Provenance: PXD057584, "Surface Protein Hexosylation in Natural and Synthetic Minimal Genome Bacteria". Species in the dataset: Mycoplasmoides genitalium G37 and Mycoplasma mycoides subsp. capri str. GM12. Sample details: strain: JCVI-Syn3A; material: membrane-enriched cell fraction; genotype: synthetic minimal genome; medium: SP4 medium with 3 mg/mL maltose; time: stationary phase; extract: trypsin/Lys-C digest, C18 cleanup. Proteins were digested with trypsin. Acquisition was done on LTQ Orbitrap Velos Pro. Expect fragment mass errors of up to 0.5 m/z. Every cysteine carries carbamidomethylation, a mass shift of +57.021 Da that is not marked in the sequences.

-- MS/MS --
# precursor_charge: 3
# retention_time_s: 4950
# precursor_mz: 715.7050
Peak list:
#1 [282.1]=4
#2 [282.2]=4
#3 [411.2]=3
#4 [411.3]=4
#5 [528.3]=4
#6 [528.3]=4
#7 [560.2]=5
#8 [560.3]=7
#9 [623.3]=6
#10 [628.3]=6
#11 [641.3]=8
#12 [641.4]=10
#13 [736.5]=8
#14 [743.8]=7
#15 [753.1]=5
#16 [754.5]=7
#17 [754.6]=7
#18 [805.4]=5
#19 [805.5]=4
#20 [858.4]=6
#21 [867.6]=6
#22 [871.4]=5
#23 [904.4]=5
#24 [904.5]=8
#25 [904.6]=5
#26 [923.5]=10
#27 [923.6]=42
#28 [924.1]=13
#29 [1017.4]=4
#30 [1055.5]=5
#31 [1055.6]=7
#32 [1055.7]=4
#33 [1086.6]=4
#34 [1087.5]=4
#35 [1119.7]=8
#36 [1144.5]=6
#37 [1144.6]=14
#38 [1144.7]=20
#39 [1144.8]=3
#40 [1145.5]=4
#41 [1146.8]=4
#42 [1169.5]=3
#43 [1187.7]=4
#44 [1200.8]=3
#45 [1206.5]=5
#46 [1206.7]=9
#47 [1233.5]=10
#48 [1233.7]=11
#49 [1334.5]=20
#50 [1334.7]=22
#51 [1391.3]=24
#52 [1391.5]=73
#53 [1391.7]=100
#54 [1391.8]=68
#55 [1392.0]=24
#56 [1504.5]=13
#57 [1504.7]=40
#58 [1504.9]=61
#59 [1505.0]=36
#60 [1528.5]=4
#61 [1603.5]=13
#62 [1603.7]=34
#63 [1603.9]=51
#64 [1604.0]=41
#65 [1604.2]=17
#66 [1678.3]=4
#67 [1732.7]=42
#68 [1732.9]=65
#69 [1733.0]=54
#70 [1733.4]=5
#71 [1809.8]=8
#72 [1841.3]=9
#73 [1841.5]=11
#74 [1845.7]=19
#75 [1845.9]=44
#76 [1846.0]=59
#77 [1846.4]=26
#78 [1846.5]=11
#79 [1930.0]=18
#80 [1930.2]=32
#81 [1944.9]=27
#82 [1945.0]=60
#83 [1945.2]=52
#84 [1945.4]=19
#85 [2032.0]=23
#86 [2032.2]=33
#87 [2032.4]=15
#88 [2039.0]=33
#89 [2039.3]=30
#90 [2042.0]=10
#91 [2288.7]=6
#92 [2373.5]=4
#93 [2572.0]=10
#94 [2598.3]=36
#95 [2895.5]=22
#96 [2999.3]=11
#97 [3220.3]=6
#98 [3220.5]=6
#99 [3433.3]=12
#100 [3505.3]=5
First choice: ISVLEVIGTNQTDDKELDR (secure)
Modifications: none
Calculated monoisotopic mass: 2144.0961 Da
Mass error: -1.4 ppm
Protein match: DNA-directed RNA polymerase subunit alpha (rpoA, Q6MSP9)
Protein positions: 237-255
Precursor neutral mass: 2144.093 Da
Termini: one end was not made by the enzyme
Marked peaks: [(282.2, "b3-18"), (560.3, "y9^2"), (623.3, "b6-18"), (628.3, "b12^2"), (641.4, "b6"), (736.5, "b7-18"), (753.1, "y13^2"), (754.5, "b7"), (923.6, "y16^2"), (1119.7, "y9"), (1233.7, "y10"), (1334.7, "y11"), (1391.7, "y12"), (1504.9, "y13"), (1603.9, "y14"), (1732.9, "y15"), (1846.0, "y16"), (1945.0, "y17"), (2032.2, "y18")]